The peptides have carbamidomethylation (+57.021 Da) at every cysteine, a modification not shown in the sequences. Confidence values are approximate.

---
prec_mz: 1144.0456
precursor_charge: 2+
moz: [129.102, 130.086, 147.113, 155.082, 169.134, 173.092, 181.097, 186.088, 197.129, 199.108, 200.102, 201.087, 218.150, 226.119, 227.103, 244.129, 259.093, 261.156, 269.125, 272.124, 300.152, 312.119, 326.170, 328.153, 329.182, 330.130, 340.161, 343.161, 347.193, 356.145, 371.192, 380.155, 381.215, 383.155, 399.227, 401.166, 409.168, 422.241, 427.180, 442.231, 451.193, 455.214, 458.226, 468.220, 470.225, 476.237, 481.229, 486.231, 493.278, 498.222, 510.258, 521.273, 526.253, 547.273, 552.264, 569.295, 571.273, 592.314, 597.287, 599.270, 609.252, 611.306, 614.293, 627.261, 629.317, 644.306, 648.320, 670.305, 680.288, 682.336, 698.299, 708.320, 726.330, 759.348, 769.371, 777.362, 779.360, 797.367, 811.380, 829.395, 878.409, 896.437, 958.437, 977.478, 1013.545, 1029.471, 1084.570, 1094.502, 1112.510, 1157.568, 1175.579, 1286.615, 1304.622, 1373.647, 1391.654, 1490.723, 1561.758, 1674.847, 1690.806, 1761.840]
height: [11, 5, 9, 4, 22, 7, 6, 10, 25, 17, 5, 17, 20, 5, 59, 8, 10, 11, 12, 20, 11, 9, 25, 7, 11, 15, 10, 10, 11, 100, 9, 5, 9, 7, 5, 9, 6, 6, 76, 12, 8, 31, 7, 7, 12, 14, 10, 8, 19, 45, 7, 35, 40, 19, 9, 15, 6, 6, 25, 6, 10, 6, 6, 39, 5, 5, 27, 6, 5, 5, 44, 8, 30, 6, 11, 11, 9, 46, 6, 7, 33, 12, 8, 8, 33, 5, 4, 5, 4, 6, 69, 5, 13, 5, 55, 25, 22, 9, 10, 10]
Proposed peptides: {"VPEEAAEAVSEPTVTETAEEAK": "very strong"}
Chemical formula: C96H155N23O41
Calculated mass: 2286.0751 Da
Error: +0.7 ppm
Intensity explained: 75%
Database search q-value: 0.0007
From protein: A-kinase anchor protein 200 (LOC118265337, A0A9R0CZ00)
Species: Spodoptera frugiperda
Measured neutral mass: 2286.077 Da
Fragment ions:
y(1)-H2O 129.102
y(1)-NH3 130.086
y(1) 147.113
int. TA-H2O 155.082
a(2) 169.134
int. TA 173.092
int. PT-H2O 181.097
b(2) 197.129
int. PT 199.108
int. EA 201.087
y(2) 218.150
int. PE 227.103
int. EE 259.093
int. EAA 272.124
int. EEA-H2O 312.119
b(3) 326.170
int. EPT 328.153
y(3)-H2O 329.182
int. EEA 330.130
int. AAEA 343.161
y(3) 347.193
int. PEE 356.145
int. AEAV 371.192
int. PTVT 399.227
int. EEAA 401.166
int. PEEA 427.180
b(4) 455.214
y(4)-H2O 458.226
y(4) 476.237
int. PEEAA 498.222
b(5) 526.253
y(5) 547.273
a(6) 569.295
b(6) 597.287
int. PEEAAE 627.261
int. PTVTET 629.317
y(12)-NH3^2 644.306
y(6) 648.320
b(7)-H2O 708.320
b(7) 726.330
y(7)-H2O 759.348
a(8) 769.371
y(7) 777.362
b(8)-H2O 779.360
b(8) 797.367
y(8) 878.409
b(9) 896.437
y(9) 977.478
y(21)^2 1094.502
b(11) 1112.510
y(11)-H2O 1157.568
y(11) 1175.579
y(12)-H2O 1286.615
y(12) 1304.622
y(13)-H2O 1373.647
y(13) 1391.654
y(14) 1490.723
y(15) 1561.758
y(16) 1690.806
y(17) 1761.840

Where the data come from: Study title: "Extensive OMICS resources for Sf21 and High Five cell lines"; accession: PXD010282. Species in the dataset: Spodoptera frugiperda and Trichoplusia ni. Experimental condition: strain: Sf21; material: cells; extract: tryptic peptides, high pH reversed-phase prefractionated; method: MaxQuant Andromeda peak list, HCD FTMS. Cleavage enzyme: trypsin. Note that fragments of known charge are reported as if singly charged.